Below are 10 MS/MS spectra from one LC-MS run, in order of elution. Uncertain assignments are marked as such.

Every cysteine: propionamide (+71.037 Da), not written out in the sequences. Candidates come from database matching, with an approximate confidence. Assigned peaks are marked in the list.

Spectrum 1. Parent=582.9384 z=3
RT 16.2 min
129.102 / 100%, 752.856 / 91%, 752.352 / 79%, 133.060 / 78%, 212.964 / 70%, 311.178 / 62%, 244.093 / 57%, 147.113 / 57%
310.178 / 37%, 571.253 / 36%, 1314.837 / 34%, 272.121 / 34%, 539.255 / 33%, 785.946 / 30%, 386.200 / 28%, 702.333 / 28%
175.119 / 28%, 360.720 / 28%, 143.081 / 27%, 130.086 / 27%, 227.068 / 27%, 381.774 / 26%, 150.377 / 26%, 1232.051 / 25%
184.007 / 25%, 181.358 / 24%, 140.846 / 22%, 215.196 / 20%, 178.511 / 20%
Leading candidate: unknown

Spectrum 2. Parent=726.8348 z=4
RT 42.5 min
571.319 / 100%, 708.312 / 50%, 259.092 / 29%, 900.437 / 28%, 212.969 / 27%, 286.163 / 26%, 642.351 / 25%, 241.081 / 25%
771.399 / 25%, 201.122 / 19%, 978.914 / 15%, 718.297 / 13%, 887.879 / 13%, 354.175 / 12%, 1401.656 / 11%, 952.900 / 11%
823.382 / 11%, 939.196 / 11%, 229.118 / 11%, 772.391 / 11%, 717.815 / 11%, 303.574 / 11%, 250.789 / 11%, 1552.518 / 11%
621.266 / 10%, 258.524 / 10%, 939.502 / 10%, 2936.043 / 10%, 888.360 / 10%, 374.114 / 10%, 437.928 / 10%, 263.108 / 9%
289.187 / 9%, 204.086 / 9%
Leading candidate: not identified
A peptide near this m/z would explain some peaks: VTEGTIREEQEEDEEEVEEAPGQAAK/4 at m/z 726.33, with 201.122 [b2]; 289.187 [y3]; 571.319 [y6]; 771.399 [y8]; 900.437 [y9]; 1401.656 [b12]

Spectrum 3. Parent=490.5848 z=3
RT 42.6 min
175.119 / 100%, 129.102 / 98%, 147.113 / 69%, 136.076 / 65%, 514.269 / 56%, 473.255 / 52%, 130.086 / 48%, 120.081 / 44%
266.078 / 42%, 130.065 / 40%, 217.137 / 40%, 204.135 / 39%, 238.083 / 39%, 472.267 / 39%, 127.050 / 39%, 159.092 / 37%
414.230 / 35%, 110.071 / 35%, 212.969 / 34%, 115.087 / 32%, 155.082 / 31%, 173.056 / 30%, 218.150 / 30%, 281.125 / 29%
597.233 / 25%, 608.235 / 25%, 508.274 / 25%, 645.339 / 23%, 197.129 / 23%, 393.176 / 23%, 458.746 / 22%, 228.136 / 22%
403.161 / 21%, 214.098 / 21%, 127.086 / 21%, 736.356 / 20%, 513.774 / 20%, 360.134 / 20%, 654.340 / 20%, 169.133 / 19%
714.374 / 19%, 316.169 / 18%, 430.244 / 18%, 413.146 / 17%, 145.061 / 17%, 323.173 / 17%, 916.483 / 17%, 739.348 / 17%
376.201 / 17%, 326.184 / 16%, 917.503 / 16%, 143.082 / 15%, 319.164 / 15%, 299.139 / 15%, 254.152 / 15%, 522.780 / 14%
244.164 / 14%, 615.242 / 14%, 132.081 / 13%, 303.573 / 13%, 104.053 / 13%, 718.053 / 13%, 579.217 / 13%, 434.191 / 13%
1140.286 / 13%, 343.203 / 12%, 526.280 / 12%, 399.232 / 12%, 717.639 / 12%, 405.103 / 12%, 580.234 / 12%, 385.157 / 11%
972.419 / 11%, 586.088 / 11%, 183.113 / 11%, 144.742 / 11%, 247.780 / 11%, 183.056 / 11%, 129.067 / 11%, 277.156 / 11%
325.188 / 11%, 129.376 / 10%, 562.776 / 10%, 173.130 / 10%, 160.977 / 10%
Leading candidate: no reliable match

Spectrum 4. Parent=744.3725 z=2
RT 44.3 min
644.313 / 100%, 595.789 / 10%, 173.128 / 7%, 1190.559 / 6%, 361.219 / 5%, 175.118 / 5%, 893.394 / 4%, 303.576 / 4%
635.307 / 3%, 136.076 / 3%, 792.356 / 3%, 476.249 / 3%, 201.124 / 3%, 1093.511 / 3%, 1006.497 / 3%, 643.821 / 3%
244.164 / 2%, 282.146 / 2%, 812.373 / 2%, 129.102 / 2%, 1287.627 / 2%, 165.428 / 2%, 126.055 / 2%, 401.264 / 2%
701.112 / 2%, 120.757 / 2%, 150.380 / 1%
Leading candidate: no reliable match

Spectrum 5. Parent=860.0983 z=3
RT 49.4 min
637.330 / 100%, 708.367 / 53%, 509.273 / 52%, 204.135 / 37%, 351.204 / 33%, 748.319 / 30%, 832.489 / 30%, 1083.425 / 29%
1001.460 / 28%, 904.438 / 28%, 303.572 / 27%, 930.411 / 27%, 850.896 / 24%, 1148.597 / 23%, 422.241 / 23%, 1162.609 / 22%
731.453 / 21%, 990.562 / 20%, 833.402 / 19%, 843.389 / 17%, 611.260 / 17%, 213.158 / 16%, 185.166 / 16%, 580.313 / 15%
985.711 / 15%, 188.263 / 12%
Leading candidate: no peptide assigned

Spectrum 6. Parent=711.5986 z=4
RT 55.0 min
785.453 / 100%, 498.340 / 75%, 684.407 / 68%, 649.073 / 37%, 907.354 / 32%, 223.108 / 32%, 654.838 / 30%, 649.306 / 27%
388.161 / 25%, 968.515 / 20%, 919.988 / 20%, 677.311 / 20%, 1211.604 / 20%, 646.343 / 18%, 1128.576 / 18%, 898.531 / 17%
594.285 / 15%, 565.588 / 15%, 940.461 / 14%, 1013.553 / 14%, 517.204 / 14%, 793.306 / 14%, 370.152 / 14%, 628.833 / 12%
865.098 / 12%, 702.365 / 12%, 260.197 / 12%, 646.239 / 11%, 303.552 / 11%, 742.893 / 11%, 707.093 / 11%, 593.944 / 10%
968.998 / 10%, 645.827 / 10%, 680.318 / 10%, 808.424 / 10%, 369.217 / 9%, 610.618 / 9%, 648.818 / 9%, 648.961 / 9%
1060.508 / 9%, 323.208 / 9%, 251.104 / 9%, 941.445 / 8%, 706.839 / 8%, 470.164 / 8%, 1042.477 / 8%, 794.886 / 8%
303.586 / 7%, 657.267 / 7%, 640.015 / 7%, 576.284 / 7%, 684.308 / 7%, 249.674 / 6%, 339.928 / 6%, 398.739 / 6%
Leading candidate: not identified
A peptide near this m/z would explain some peaks: SYHEEFNPPKEPMKDDITGEPLIR/4 at m/z 711.35, with 251.104 [b2]; 388.161 [b3]; 498.340 [y4]; 517.204 [b4]; 684.407 [y6]; 785.453 [y7]; 898.531 [y8]; 907.354 [b7]

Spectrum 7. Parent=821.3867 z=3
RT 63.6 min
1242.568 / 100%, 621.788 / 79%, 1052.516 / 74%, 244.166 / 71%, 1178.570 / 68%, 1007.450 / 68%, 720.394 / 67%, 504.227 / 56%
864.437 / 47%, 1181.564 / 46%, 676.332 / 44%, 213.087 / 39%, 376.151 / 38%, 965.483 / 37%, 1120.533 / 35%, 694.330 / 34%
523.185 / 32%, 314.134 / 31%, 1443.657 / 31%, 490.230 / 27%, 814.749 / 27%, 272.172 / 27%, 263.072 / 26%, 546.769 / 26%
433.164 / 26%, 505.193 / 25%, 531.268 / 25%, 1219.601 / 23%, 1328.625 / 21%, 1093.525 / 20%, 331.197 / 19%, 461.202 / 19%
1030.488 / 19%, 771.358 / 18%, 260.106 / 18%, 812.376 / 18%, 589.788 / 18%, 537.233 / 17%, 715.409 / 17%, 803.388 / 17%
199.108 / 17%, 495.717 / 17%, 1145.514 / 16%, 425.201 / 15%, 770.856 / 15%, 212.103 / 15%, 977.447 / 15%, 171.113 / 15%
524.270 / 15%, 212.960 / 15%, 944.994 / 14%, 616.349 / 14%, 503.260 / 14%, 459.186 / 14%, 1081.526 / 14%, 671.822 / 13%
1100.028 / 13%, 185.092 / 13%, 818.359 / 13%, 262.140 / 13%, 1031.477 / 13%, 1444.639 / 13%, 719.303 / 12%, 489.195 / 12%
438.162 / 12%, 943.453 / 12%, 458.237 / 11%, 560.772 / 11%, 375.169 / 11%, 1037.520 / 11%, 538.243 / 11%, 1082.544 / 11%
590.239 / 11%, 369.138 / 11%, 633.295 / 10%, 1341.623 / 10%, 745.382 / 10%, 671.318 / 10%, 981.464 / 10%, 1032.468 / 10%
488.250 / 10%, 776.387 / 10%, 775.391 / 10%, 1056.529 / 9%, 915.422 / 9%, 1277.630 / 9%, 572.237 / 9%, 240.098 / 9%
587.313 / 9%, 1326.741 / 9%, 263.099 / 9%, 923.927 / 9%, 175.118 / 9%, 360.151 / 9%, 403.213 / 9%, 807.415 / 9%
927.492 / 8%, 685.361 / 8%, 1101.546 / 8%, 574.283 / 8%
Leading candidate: unidentified
A peptide near this m/z would explain some peaks: TPDFESTGLYGAMPR/2 at m/z 821.38, with 175.118 [y1]; 199.108 [b2]; 272.172 [y2]; 314.134 [b3]; 403.213 [y3]; 461.202 [b4]; 531.268 [y5]; 694.330 [y6]; 807.415 [y7]; 864.437 [y8]; 965.483 [y9]; 1052.516 [y10]; 1181.564 [y11]; 1328.625 [y12]; 1443.657 [y13]

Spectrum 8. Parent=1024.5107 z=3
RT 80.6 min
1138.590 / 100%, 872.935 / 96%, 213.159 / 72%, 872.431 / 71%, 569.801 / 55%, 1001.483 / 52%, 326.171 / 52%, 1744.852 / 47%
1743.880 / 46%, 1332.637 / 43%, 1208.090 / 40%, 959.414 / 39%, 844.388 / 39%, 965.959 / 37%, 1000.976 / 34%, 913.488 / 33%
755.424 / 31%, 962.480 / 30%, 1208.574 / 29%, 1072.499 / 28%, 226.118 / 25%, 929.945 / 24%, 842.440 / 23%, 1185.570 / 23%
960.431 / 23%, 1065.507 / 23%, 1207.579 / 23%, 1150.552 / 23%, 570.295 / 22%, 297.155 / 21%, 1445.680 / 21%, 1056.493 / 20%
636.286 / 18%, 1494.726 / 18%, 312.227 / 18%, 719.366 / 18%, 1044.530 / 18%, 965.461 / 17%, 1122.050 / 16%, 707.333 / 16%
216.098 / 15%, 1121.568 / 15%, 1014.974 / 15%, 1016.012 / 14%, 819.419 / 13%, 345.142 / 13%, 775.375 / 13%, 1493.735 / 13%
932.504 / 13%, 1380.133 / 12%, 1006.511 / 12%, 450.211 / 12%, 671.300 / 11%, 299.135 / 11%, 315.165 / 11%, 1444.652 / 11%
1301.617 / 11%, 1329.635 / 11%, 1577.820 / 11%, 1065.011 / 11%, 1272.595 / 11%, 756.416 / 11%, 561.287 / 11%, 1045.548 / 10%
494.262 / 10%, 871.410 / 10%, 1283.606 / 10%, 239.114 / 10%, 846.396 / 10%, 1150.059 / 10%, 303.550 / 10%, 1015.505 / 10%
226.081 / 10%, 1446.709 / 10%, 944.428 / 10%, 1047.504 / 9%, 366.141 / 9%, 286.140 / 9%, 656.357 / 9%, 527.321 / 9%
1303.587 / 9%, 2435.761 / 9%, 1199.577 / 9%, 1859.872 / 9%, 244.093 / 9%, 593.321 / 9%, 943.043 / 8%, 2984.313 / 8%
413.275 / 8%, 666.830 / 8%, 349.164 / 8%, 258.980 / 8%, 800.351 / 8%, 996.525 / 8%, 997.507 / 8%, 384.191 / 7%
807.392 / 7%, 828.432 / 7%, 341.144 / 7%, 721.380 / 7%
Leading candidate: no peptide assigned

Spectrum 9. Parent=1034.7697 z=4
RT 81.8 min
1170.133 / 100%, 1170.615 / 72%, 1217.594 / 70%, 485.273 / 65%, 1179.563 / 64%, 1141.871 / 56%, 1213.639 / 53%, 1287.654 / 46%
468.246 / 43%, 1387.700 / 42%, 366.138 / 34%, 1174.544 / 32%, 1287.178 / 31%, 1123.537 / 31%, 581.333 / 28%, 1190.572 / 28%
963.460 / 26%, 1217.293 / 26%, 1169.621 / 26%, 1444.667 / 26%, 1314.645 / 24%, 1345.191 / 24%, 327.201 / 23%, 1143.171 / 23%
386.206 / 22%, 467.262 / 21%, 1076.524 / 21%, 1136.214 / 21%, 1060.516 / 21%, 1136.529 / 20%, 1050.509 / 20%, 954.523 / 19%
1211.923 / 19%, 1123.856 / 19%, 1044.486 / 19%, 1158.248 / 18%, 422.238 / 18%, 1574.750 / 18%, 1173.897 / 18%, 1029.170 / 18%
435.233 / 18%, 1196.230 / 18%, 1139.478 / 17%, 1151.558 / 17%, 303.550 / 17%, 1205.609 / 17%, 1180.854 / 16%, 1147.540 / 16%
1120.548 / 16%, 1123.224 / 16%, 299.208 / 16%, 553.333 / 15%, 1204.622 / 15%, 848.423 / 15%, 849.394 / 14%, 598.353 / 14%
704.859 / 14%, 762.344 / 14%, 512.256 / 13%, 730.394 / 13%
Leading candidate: no confident match

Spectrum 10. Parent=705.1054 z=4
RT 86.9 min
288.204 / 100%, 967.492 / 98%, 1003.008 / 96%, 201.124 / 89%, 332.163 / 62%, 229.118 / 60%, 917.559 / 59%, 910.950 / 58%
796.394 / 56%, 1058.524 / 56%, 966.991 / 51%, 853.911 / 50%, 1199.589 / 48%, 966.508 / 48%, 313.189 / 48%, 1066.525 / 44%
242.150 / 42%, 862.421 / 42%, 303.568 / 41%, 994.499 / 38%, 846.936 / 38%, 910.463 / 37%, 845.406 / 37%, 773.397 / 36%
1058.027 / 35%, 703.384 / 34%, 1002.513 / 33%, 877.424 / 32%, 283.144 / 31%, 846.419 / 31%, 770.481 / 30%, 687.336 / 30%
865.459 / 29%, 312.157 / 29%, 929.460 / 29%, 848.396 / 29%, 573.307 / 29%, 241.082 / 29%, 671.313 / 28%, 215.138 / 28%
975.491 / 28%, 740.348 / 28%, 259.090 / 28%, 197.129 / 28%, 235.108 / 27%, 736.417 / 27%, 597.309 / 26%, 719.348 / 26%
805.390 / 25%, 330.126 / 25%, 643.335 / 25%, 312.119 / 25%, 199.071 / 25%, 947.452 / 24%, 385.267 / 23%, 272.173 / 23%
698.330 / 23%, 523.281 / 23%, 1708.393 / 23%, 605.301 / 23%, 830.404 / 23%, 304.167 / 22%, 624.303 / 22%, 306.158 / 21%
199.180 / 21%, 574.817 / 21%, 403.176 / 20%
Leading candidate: no peptide assigned

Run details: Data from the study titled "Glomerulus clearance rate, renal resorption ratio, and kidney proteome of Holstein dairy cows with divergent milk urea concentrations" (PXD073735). Source organism: Bos taurus. The sample: strain: German Holstein; material: kidney cortex and medulla; medium: total mixed ration, 15% crude protein. For digestion, trypsin was used. What were the spectra measured on? Q Exactive HF.